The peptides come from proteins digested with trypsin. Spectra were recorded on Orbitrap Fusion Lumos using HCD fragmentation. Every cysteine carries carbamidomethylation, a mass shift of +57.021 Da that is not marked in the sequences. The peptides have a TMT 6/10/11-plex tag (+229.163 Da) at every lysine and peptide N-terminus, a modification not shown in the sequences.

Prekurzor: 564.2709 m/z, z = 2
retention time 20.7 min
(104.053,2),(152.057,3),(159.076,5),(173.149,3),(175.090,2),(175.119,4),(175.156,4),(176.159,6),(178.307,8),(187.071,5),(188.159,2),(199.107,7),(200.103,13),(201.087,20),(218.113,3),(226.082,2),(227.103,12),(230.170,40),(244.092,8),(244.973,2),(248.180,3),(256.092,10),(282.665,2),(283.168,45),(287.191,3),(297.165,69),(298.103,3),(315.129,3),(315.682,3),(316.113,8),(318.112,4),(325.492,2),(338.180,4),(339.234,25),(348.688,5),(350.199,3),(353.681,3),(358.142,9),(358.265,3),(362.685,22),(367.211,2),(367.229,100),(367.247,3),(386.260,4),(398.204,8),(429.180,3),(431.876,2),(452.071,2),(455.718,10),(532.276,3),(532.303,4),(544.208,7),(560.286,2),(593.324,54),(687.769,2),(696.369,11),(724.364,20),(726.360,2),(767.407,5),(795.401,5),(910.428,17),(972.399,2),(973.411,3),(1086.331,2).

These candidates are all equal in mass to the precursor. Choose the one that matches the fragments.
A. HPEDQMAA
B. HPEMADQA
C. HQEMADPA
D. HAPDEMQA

B. Matching the b and y ions to the spectrum gives 2 for A, 9 for B, 1 for C and 4 for D.

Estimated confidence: very likely, 95%
Assignments:
| m/z | ion |
|---|---|
| 104.05 | immonium M |
| 159.08 | int(AD-CO) |
| 187.07 | int(AD) |
| 199.11 | int(PE-CO) |
| 200.10 | y2-H2O |
| 201.09 | y2-NH3 |
| 218.11 | y2 |
| 227.10 | int(PE) |
| 230.17 | whole tag |
| 244.09 | int(DQ) |
| 315.13 | y3-H2O |
| 316.11 | y3-NH3 |
| 318.11 | int(MAD) |
| 339.23 | a1 |
| 353.68 | b4-H2O++ |
| 358.14 | int(PEM) |
| 362.69 | b4++ |
| 367.23 | b1 |
| 398.20 | b5++ |
| 429.18 | int(PEMA) |
| 455.72 | b6++ |
| 544.21 | int(PEMAD) |
| 593.32 | b3 |
| 696.37 | a4 |
| 724.36 | b4 |
| 767.41 | a5 |
| 795.40 | b5 |
| 910.43 | b6 |